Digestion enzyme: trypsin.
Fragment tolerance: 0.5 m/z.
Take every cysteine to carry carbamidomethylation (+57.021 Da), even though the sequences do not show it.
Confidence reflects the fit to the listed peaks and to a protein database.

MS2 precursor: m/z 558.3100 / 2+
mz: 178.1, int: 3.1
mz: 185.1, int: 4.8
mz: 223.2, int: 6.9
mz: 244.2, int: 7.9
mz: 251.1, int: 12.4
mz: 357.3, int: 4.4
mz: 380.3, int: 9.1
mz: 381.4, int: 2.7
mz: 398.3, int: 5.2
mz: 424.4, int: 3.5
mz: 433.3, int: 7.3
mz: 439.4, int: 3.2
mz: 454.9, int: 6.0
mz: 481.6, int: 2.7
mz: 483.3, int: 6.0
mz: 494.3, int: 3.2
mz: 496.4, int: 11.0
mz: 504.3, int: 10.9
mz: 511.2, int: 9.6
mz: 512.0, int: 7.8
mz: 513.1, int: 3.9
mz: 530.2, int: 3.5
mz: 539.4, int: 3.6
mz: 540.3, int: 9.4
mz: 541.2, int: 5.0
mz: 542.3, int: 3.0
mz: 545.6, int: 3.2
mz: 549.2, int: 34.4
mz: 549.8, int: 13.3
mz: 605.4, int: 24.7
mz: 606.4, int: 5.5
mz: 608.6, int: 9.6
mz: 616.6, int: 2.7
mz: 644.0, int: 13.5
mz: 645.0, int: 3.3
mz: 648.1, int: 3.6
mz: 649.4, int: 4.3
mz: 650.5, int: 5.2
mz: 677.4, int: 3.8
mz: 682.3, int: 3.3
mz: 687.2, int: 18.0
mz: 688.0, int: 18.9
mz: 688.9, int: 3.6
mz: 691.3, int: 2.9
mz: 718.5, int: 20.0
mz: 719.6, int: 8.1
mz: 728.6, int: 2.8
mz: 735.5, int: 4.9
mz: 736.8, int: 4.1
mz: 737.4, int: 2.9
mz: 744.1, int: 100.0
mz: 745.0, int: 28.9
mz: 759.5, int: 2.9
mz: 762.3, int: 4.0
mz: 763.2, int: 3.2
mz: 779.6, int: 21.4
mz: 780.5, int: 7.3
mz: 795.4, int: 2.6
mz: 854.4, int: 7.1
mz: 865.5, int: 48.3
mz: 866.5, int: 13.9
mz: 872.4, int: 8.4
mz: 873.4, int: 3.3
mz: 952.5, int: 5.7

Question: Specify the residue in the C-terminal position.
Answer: Lysine, i.e. K.

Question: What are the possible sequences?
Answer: YSFLTFLPK
P(correct): 99%

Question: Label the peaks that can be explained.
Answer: 223.2 (a2); 244.2 (y2); 251.1 (b2); 357.3 (y3); 380.3 (b3-H2O); 381.4 (b3-H2O isotope); 398.3 (b3); 433.3 (y7++); 483.3 (a4); 504.3 (y4); 511.2 (b4); 549.2 (p-H2O++); 605.4 (y5); 606.4 (y5 isotope); 718.5 (y6); 719.6 (y6 isotope); 759.5 (b6); 854.4 (b7-H2O); 865.5 (y7); 866.5 (y7 isotope); 872.4 (b7); 873.4 (b7 isotope)

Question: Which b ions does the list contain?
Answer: b2, b3, b4, b6 and b7.